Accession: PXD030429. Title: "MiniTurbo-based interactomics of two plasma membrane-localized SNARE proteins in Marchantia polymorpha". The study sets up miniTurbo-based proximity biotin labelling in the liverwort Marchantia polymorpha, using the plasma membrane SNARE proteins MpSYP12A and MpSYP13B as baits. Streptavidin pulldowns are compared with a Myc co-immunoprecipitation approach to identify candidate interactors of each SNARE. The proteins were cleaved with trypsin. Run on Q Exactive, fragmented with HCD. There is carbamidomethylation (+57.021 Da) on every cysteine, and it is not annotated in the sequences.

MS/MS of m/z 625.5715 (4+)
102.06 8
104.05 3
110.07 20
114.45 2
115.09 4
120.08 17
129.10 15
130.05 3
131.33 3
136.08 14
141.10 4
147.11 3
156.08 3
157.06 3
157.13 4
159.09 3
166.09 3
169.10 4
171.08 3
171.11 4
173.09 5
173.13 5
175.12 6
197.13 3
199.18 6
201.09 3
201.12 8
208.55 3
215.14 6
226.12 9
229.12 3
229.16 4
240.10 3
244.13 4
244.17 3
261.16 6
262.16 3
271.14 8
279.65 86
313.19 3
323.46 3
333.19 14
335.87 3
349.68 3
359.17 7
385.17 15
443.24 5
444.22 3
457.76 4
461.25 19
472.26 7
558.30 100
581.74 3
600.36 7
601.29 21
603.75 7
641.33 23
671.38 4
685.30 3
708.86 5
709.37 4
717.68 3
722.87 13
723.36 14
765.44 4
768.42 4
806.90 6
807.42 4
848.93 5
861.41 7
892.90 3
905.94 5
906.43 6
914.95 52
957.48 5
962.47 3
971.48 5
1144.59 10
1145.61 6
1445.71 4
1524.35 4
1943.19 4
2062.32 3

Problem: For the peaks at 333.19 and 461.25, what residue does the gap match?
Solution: Subtraction gives 128.06, which matches the residue mass of glutamine (Q) (128.06).

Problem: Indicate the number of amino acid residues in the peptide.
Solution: 22 residues in total.

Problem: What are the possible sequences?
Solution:
#1 RSDLEPYLGLHYPATDIPQASR (confidence 99%)

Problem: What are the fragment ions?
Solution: Imm-E 102.06, Imm-H 110.07, Imm-Y 136.08, internal PA-CO 141.10, internal PA 169.10, internal LG 171.11, internal AT 173.09, y1 175.12, internal DL-CO 201.12, internal PQ 226.12, internal DL 229.12, y5-NH3 2+ 271.14, y5 2+ 279.65, y3 333.19, b6 2+ 349.68, b3 359.17, internal PATD 385.17, y4-H2O 443.24, y4-NH3 444.22, y4 461.25, b4 472.26, y5 558.30, b5 601.29, b11 2+ 641.33, y6 671.38, b12 2+ 722.87, b12 2+ 13C 723.36, b14 2+ 806.90, b15-NH3 2+ 848.93, b7 861.41, b16-H2O 2+ 905.94, b16-NH3 2+ 906.43, b16 2+ 914.95, b8-NH3 957.48, b17-H2O 2+ 962.47, b17 2+ 971.48, b10 1144.59

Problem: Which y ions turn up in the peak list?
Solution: y1, y3, y4, y5 and y6.

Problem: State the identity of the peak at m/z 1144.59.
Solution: The m/z 1144.59 peak is b10, meaning the first 10 residues (RSDLEPYLGL), charge 1+.

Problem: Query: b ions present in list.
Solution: b3, b4, b5, b6, b7, b10, b11, b12, b14, b16 and b17.

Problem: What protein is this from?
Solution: Phytochrome (AXG93_4343s1370, A0A176VU89), residues 257 to 278.